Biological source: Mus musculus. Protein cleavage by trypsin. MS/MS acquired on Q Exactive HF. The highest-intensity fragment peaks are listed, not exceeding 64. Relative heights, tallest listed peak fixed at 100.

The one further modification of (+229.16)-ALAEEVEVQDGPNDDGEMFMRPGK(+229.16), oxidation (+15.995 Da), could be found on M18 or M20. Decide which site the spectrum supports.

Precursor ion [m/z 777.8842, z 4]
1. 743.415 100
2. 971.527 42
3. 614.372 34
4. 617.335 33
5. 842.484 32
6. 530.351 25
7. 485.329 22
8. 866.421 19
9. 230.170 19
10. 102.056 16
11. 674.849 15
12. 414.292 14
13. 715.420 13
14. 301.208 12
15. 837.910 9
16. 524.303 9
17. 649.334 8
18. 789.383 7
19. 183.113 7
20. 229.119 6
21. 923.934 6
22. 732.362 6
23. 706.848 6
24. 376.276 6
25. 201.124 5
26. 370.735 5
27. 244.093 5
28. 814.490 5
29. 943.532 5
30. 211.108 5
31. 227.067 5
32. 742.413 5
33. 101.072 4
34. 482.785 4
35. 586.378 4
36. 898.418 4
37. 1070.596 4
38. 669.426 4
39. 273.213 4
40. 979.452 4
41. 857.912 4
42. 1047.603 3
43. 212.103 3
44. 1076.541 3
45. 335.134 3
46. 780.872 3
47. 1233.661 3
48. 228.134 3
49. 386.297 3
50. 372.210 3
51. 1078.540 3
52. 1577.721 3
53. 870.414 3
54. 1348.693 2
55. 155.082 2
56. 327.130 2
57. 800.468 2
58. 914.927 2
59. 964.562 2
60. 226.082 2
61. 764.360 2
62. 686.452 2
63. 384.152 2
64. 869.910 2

Position of the modification: M18. Written out: (+229.16)-ALAEEVEVQDGPNDDGEM(+15.99)FMRPGK(+229.16). The ion evidence from y6 2+ at 482.785 and y6 at 964.562 matches a modified M18 and not a modification on M20.

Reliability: 99%
Ions assigned: [(101.072, "Q immonium"), (102.056, "E immonium"), (155.082, "int GP"), (201.124, "int EV-CO"), (211.108, "int EV-H2O"), (212.103, "int PN"), (228.134, "int VQ"), (229.119, "int EV"), (230.170, "tag ion"), (244.093, "int QD"), (273.213, "a1"), (301.208, "b1"), (327.130, "int PND"), (376.276, "y1"), (384.152, "int DGPN"), (386.297, "a2"), (414.292, "b2"), (482.785, "y6 2+"), (485.329, "b3"), (530.351, "y3"), (586.378, "a4"), (614.372, "b4"), (617.335, "y9-CH4SO 2+"), (649.334, "y9 2+"), (669.426, "y4-NH3"), (674.849, "y10-CH4SO 2+"), (686.452, "y4"), (706.848, "y10 2+"), (715.420, "a5"), (732.362, "y11-CH4SO 2+"), (743.415, "b5"), (764.360, "y11 2+"), (800.468, "y5-NH3"), (814.490, "a6"), (837.910, "y13-CH4SO 2+"), (842.484, "b6"), (866.421, "y14-CH4SO 2+"), (869.910, "y13 2+"), (870.414, "y13 2+ isotope"), (898.418, "y14 2+"), (943.532, "a7"), (964.562, "y6"), (971.527, "b7"), (1047.603, "y7-CH4SO"), (1070.596, "b8"), (1233.661, "y9-CH4SO"), (1348.693, "y10-CH4SO")]